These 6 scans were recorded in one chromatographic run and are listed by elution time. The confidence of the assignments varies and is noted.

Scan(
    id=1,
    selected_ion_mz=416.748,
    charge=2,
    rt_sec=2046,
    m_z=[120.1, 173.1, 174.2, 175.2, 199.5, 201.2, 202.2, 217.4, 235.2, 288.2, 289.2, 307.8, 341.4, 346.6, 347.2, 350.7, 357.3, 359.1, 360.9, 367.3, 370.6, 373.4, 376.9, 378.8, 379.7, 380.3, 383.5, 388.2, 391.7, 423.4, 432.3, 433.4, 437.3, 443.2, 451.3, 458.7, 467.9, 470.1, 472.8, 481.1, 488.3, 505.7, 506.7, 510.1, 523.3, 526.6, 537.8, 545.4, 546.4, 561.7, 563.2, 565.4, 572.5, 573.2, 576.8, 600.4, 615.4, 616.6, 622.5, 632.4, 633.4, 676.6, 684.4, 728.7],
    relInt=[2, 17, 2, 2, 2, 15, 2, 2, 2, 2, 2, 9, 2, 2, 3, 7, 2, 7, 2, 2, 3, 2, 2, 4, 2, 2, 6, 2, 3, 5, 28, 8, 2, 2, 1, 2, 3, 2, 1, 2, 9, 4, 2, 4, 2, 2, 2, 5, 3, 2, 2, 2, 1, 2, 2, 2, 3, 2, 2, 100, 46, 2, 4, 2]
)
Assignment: VTSSGLIR, good, 90% / SISISVAR, speculative, 5%
The evidence is split between these peptides.
Peak assignments for the first candidate:
632.4 y6+
633.4 y6+ 13C
432.3 b5+
173.1 a2+
201.2 b2+
307.8 y6-H2O++
433.4 b5+ 13C
347.2 a4+
615.4 y6-NH3+
357.3 b4-H2O+

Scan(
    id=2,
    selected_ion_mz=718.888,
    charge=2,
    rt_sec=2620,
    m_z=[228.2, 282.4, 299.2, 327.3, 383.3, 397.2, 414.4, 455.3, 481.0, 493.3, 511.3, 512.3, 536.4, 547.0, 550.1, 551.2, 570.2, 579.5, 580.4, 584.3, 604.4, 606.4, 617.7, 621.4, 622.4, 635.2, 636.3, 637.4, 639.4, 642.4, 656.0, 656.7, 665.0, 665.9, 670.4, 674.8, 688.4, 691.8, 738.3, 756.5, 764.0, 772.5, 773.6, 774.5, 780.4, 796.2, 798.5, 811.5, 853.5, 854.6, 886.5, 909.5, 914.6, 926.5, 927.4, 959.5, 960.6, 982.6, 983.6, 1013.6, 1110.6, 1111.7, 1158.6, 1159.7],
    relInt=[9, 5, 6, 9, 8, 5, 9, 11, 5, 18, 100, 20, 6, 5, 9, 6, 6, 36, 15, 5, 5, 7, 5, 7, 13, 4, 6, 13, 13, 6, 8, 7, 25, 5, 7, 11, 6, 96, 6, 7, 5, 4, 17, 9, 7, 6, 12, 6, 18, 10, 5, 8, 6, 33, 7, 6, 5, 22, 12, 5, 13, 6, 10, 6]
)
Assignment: AGVVQEDVQPPGLK, firm, 99%
Peak assignments:
511.3 y5+
926.5 b9+
982.6 y9+
512.3 y5+ 13C
493.3 y5-H2O+
853.5 y8+
1110.6 y10+
622.4 y6-NH3+
639.4 y6+
798.5 b8+
983.6 y9+ 13C
455.3 b5+
854.6 y8+ 13C
228.2 b3+
327.3 b4+
414.4 y4+
909.5 b9-NH3+
927.4 b9+ 13C
780.4 b8-H2O+
621.4 y6-H2O+
1111.7 y10+ 13C
397.2 y4-NH3+
584.3 b6+

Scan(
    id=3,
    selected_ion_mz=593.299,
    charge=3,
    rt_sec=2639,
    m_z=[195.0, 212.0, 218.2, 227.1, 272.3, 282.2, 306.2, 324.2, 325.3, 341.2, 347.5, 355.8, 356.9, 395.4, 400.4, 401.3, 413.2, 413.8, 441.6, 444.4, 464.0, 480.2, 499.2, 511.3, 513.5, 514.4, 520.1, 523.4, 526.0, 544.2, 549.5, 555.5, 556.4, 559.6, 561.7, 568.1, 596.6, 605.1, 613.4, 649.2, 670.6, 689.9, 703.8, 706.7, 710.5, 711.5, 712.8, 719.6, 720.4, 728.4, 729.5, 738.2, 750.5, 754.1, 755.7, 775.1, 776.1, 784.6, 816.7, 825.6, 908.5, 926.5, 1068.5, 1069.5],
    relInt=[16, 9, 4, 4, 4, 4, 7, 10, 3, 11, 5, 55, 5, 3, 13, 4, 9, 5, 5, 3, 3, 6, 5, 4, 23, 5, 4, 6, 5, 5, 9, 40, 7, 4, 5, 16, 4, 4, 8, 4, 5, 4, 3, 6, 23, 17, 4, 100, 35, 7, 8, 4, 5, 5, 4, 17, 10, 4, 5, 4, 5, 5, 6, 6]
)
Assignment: NPEPWETVDPNVPRK, firm, 99%
Peak assignments:
719.6 y12++
355.8 y6++
555.5 y14+++
513.5 y9++
710.5 y6+
775.1 y13-H2O++
400.4 y3+
341.2 b3+
324.2 b3-NH3+
413.2 y7++
613.4 y5+
729.5 b13-H2O++
1068.5 b9+
401.3 y3+ 13C
825.6 y7+
689.9 b12++

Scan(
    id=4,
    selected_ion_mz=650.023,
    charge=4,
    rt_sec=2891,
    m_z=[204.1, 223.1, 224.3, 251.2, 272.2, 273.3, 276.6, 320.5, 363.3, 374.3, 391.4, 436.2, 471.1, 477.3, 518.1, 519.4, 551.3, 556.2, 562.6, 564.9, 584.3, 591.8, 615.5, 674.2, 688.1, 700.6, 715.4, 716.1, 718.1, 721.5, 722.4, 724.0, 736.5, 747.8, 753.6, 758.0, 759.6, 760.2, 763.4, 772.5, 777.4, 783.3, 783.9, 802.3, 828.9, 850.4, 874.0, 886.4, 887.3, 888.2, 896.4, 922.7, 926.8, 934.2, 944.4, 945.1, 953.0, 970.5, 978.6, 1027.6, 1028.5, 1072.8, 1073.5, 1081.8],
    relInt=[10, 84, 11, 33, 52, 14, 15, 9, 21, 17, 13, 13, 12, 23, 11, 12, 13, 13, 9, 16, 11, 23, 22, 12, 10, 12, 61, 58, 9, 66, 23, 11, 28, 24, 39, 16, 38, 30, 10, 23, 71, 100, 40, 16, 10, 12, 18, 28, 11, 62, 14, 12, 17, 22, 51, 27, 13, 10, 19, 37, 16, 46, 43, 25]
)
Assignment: unassigned

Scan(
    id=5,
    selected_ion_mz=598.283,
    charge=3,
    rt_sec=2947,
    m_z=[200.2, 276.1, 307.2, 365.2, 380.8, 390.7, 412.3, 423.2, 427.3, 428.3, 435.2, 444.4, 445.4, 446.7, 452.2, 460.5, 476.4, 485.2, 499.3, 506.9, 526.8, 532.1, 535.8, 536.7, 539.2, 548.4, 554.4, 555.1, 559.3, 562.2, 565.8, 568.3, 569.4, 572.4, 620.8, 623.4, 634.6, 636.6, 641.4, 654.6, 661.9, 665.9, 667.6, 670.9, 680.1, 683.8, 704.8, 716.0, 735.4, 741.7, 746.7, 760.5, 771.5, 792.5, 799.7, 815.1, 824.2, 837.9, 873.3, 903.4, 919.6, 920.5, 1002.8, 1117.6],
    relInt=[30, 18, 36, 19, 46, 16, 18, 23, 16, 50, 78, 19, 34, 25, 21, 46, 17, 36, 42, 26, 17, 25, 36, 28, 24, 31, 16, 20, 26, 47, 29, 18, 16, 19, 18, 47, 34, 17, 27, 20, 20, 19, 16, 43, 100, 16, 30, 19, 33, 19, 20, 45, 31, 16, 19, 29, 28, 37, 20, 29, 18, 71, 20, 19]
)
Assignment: RDLC(cam)NTLEDQLGAC(cam)K, firm, 99%
Peak assignments:
680.1 b11++
435.2 y4+
920.5 y8+
623.4 b10++
380.8 b6++
460.5 y8++
760.5 b6+
307.2 y2+
548.4 y5+
704.8 y12++
815.1 b14-H2O++
824.2 b14++
641.4 b5-H2O+
873.3 b7+
1117.6 b9+

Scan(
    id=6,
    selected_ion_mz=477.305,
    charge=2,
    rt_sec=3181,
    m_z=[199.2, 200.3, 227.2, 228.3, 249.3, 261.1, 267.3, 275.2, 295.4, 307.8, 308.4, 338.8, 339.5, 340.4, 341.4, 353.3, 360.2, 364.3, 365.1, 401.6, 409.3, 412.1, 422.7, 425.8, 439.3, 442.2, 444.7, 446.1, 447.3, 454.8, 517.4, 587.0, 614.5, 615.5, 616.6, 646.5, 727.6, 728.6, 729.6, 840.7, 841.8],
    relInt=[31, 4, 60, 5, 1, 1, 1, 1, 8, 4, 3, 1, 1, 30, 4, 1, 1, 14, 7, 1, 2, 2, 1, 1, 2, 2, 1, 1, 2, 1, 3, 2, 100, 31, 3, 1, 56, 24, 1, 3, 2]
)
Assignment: IIIPEIQK, fair, 65%
Peak assignments:
614.5 y5+
227.2 b2+
727.6 y6+
615.5 y5+ 13C
199.2 a2+
340.4 b3+
728.6 y6+ 13C
364.3 y6++
307.8 y5++
840.7 y7+
517.4 y4+
841.8 y7+ 13C

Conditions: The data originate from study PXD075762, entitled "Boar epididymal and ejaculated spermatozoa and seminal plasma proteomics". Sampled organism(s): Sus scrofa domesticus. Conditions of this sample: strain: Pietrain; material: ejaculated spermatozoa; health: mature fertile; fraction: gel band 19; extract: SDS extraction, SDS-PAGE in-gel tryptic digest. Peptides were produced with trypsin as the protease. Peptides were fragmented with CID and the spectra were recorded on LTQ Orbitrap Velos. The fragment scans are low resolution (about ±0.5 m/z).